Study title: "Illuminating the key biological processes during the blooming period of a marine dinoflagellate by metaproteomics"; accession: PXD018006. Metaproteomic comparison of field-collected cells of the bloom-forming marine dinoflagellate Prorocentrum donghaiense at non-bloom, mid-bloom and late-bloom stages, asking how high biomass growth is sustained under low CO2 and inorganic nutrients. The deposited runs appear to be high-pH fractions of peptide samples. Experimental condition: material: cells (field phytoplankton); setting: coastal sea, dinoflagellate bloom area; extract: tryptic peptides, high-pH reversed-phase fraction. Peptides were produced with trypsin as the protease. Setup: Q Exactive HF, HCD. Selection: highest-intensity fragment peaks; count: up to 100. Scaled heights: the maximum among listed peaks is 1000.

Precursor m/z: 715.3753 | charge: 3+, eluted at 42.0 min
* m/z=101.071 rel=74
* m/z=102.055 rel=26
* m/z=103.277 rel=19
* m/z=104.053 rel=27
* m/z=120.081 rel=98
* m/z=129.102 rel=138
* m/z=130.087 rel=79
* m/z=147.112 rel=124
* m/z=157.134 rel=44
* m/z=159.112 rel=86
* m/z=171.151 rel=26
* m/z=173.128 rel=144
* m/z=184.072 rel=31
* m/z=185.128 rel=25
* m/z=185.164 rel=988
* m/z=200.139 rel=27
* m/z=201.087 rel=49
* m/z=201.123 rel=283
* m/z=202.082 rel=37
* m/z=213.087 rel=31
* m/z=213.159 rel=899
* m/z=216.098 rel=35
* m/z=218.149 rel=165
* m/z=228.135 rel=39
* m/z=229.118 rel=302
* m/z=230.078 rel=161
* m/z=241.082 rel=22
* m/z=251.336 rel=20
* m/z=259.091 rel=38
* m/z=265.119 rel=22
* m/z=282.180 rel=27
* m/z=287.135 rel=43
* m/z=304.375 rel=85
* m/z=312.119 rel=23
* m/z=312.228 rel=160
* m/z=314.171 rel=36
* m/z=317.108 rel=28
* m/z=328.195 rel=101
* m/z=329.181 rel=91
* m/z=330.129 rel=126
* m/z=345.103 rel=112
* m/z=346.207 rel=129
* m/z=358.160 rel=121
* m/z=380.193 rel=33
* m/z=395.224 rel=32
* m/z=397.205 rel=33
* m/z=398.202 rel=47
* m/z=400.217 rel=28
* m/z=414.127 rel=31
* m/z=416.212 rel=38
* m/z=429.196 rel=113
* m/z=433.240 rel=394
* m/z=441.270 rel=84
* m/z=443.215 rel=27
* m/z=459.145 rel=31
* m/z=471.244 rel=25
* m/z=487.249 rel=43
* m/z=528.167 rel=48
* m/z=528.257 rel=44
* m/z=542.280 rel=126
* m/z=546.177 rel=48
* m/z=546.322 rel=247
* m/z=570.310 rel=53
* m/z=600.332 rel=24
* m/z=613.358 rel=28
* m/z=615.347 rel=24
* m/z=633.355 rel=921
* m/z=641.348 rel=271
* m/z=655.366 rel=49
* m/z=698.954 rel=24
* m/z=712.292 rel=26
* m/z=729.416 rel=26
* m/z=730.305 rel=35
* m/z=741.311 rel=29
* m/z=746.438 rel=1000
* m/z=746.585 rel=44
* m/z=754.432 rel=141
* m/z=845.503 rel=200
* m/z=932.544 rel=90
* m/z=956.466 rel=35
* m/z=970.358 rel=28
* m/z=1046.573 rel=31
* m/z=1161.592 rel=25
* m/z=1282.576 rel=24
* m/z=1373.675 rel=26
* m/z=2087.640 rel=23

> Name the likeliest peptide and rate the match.
LVVEEALNDDNSVISLSQAK
Confidence: 99%

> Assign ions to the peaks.
mz,ion
101.071,immonium Q
102.055,immonium E
129.102,y(1)-H2O
130.087,y(1)-NH3
147.112,y(1)
157.134,int(AL-CO)
184.072,int(NS-H2O)
185.128,int(AL)
185.164,a(2)
200.139,y(2)-H2O
201.087,int(EA)
201.123,y(2)-NH3
202.082,int(NS)
213.159,b(2)
216.098,int(SQ)
218.149,y(2)
228.135,int(LN)
229.118,int(VE)
230.078,int(ND)
241.082,int(EE-H2O)
259.091,int(EE)
287.135,int(SQA)
312.119,int(EEA-H2O)
312.228,b(3)
314.171,int(EAL)
317.108,int(DNS)
328.195,y(3)-H2O
329.181,y(3)-NH3
330.129,int(EEA)
345.103,int(NDD)
346.207,y(3)
358.160,int(VEE)
400.217,int(LSQA)
416.212,y(4)-NH3
429.196,int(VEEA)
433.240,y(4)
441.270,b(4)
443.215,int(EEAL)
459.145,int(NDDN)
546.322,y(5)
570.310,b(5)
615.347,y(6)-H2O
633.355,y(6)
641.348,b(6)
729.416,y(7)-NH3
746.438,y(7)
754.432,b(7)
845.503,y(8)
932.544,y(9)
1046.573,y(10)
1282.576,b(12)-NH3

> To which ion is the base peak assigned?
Identity of m/z 746.438: y(7) - the last 7 residues (ISLSQAK), charge 1+.

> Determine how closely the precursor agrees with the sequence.
theoretical_mz=715.3742; error=+1.5 ppm.